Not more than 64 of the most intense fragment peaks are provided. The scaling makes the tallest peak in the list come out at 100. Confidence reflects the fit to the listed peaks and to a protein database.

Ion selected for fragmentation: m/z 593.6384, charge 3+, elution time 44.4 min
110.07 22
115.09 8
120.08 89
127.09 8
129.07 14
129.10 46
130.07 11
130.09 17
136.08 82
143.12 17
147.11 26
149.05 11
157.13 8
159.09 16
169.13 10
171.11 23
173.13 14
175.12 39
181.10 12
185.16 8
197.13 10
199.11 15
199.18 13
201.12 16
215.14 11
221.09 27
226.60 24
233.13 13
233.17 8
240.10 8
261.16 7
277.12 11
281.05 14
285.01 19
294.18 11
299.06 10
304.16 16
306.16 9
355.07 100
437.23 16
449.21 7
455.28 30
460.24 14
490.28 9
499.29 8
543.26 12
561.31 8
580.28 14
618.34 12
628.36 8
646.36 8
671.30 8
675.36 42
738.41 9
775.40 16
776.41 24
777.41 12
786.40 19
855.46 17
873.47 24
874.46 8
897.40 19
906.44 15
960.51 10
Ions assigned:
175.12: y(1) +R
306.16: y(2) +M
490.28: y(4) +AI
561.31: y(5) +A
618.34: y(6) +G
675.36: y(7) +G
776.41: y(8) +T
873.47: y(9) +P
437.23: y(9)++
499.29: b(4)
646.36: b(5) +F
775.40: b(6) +E
906.44: b(7) +M
855.46: y(9)-H2O
120.08: F immonium
Peptide call: KEQIFEMPTGGAAIMR
Reliability: 99%
Chemical formula: C77H127N21O23S2; Calculated monoisotopic mass: 1777.8855 Da; Matched intensity: 28%; Bonds covered: 11 of 15; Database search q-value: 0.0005; Order taken from the database: K1-I4, A13-I14

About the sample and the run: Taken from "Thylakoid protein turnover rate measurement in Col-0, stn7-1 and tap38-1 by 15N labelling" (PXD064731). The biological material was derived from Arabidopsis thaliana. Conditions of this sample: strain: Col-0; genotype: wild type; treatment: 15N metabolic labelling. Digestion protease: trypsin. Run on Orbitrap Exploris 240, fragmented with HCD.